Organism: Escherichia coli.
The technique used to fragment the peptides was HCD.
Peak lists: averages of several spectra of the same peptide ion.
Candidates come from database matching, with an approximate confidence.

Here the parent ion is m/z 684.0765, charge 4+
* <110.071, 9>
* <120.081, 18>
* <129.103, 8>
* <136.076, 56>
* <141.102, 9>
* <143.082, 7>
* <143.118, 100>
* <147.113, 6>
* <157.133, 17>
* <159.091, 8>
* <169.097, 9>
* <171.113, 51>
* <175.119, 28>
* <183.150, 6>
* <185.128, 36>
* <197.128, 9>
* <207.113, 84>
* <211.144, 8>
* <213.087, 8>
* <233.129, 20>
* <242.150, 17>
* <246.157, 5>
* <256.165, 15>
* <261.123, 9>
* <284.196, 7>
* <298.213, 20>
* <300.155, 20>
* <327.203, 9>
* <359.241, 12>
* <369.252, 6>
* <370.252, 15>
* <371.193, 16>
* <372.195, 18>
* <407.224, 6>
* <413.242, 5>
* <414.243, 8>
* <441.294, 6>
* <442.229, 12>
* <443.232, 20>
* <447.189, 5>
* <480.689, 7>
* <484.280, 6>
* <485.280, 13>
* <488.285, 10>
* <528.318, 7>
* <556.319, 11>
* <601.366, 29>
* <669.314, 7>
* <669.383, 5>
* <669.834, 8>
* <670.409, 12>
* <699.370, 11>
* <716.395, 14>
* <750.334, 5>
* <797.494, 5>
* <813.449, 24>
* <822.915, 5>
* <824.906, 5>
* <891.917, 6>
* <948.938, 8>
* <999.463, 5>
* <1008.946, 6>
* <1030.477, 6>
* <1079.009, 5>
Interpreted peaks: 143.118 is a2; 136.076 is imm Y; 171.113 is b2; 601.366 is y5; 175.119 is y1; 813.449 is y7; 242.150 is b3; 716.395 is y6; 359.241 is y3; 699.370 is y6-17; 488.285 is y4; 159.091 is imm W; 407.224 is y7(2+); 999.463 is y17(2+); 246.157 is y2
Best hit: GLAYAPYADLVWC(cam)ETSTPDLELAR, carrying a sodium ion in place of a proton (+21.982 Da) at an undetermined site, 0.90